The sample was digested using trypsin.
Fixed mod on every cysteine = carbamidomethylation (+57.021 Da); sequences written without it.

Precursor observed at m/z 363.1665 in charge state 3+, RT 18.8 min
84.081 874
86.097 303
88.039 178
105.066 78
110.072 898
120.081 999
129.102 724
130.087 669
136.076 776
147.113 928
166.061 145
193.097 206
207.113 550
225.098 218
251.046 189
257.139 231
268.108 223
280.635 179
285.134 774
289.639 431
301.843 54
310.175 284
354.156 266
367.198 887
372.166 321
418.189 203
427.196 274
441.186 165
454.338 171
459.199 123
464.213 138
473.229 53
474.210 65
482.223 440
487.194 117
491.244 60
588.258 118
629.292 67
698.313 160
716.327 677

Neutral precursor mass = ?
The m/z less the proton mass (1.00728), all multiplied by 3, is 1086.478 Da.

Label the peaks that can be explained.
147.11 = y1; 310.18 = y2; 367.20 = y3; 482.22 = y4; 629.29 = y5; 716.33 = y6; 427.20 = y7²⁺; 285.13 = y7³⁺; 372.17 = b3; 459.20 = b4; 129.10 = y1-H2O; 130.09 = y1-NH3; 464.21 = y4-H2O; 698.31 = y6-H2O; 418.19 = y7-H2O²⁺; 354.16 = b3-H2O; 441.19 = b4-H2O; 588.26 = b5-H2O; 207.11 = a2; 225.10 = internal HS; 487.19 = internal HSFD; 84.08 = K-NH3 immonium; 88.04 = D immonium; 110.07 = H immonium; 120.08 = F immonium; 136.08 = Y immonium

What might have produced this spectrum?
SFHSFDGYK
Reliability: 0.99
Could also be: nothing close